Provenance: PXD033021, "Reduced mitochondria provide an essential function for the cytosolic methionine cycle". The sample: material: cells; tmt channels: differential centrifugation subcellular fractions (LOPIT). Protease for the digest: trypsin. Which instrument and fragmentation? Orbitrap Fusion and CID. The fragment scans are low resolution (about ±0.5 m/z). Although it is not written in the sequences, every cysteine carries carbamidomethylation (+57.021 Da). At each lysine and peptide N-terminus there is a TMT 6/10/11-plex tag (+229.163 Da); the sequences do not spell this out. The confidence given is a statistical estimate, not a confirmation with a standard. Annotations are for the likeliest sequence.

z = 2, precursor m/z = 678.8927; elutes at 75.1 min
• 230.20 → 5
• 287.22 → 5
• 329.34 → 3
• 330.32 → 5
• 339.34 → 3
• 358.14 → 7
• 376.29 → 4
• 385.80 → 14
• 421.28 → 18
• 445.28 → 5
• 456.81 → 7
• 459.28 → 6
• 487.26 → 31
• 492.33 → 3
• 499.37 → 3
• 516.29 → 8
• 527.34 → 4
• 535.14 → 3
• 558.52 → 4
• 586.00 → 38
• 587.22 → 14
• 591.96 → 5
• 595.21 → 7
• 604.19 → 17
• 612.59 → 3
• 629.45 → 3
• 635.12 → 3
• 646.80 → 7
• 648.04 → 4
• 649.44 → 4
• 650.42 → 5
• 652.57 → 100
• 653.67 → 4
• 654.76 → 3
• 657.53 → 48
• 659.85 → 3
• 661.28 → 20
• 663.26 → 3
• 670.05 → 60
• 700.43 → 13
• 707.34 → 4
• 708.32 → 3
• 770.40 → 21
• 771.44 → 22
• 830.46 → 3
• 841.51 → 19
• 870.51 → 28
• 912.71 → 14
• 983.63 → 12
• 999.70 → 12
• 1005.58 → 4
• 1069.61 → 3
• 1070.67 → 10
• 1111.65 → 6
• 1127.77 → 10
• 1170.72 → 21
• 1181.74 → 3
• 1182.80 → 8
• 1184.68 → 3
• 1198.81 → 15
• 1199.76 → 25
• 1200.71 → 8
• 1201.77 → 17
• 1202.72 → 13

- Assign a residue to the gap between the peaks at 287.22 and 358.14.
  Between the peaks lies a gap of 70.92, matching alanine (A), for which the residue mass is 71.04.

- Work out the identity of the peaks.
  y4: 445.28
y5 +A: 516.29
y7 +LA: 700.43
y8 +A: 771.44
y9 +V: 870.51
y10 +E: 999.70
y11 +A: 1070.67
b1 +G: 287.22
b2 +A: 358.14
b3 +E: 487.26
b4 +V: 586.00
b5 +A: 657.53
b6 +L: 770.40
b7 +A: 841.51
b8 +A: 912.71
b9 +A: 983.63
b10 +Q: 1111.65
b11 +A: 1182.80
y5-NH3: 499.37
a2: 330.32
a3: 459.28
a5: 629.45
precursor-H2O^2: 670.05

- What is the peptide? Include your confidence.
  GAEVALAAAQAR
Confidence: 99%

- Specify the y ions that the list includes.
  y4, y5, y7, y8, y9, y10 and y11.

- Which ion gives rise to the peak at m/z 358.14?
  The signal at m/z 358.14 is annotated b2: the first 2 residues (GA), charge 1+.

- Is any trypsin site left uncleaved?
  Zero missed sites.

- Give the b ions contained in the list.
  b1, b2, b3, b4, b5, b6, b7, b8, b9, b10 and b11.